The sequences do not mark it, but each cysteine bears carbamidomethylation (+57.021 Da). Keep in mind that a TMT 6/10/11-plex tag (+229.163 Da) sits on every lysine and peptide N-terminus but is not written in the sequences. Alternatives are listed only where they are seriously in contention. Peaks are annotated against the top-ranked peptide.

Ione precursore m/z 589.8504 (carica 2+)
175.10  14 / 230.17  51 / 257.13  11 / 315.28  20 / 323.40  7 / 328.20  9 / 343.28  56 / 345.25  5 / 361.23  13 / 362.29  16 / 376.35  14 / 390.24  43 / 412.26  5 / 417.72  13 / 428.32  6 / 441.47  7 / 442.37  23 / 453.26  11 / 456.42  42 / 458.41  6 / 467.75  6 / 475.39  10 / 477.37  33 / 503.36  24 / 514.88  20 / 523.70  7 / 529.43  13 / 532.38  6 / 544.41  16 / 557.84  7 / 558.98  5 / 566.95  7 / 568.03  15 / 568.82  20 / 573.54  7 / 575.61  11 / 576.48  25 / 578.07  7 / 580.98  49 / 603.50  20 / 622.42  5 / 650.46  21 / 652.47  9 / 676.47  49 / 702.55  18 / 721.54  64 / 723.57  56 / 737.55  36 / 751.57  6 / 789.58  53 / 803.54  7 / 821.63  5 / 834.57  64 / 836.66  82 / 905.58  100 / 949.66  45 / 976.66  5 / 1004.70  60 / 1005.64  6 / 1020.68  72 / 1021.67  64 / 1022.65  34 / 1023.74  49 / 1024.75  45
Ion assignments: 175.10 -> y1 +R, 345.25 -> y3 +AV, 458.41 -> y4 +L, 529.43 -> y5 +A, 676.47 -> y6 +F, 789.58 -> y7 +I, 390.24 -> b1 +C, 503.36 -> b2 +I, 650.46 -> b3 +F, 721.54 -> b4 +A, 834.57 -> b5 +L, 905.58 -> b6 +A, 1004.70 -> b7 +V, 328.20 -> y3-NH3, 441.47 -> y4-NH3, 362.29 -> a1, 475.39 -> a2, 622.42 -> a3, 976.66 -> a7, 580.98 -> precursor-H2O++, 1005.64 -> b7 isotope
Plausible peptides:
  CIFALAVR [0.99]
Calculated mass: 1177.6844 Da
Mass error: +1.5 ppm
Matched intensity: 38%
Cleavages seen: 7 of 7
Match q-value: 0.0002
Source protein: PHD finger protein 19 (PHF19, Q5T6S3)
Position in protein: 148-155
Observed mass: 1177.686 Da

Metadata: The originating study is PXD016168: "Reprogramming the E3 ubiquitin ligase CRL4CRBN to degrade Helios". Biological source: Homo sapiens. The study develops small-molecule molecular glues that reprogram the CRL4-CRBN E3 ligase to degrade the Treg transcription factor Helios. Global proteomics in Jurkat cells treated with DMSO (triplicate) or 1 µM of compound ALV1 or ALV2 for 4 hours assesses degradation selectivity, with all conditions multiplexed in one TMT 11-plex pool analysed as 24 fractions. Proteolysis was carried out with trypsin. Run on Orbitrap Fusion Lumos, fragmented with CID. Fragment m/z values are accurate only to about 0.5.